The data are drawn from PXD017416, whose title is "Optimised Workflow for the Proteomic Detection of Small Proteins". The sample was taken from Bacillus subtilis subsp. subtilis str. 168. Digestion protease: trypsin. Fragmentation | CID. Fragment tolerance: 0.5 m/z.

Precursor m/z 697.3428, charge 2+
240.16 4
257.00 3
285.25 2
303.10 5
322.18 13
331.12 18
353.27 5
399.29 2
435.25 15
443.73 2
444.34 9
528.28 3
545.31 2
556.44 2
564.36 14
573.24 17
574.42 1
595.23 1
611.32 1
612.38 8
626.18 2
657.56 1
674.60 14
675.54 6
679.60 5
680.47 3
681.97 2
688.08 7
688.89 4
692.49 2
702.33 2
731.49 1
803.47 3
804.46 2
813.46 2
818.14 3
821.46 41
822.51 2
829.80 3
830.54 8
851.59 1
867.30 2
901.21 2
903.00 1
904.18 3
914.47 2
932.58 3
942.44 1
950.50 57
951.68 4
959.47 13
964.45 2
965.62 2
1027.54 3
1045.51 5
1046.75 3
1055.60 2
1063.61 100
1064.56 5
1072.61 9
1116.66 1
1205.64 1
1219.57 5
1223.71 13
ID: (cam)-LC(cam)LEEQEIFR
Estimated confidence: 85%
PTMs: carbamidomethylation on the N-terminus and carbamidomethylation on C2
Elemental formula: C60H96N16O20S
Theoretical neutral mass: 1392.6708 Da
Precursor mass error: +0.2 ppm
Intensity explained: 78%
Backbone bonds with an ion: 9 of 9
Protein match: Phosphoenolpyruvate-protein phosphotransferase (ptsI, P08838)
Taxon: Bacillus subtilis
Observed mass: 1392.671 Da
Order not shown by the fragments: none
Explained peaks: 1063.61 = y8; 950.50 = y7; 821.46 = y6; 331.12 = b2; 573.24 = b4; 435.25 = y3; 564.36 = y4; 322.18 = y2; 959.47 = b7; 1223.71 = y9; 444.34 = b3; 1072.61 = b8; 612.38 = y9++; 830.54 = b6; 303.10 = a2; 1045.51 = y8-H2O; 1219.57 = b9; 1064.56 = y8 isotope; 951.68 = y7 isotope; 932.58 = y7-H2O; 803.47 = y6-H2O; 1055.60 = b8-NH3; 702.33 = b5; 692.49 = y5; 822.51 = y6 isotope; 574.42 = b4 isotope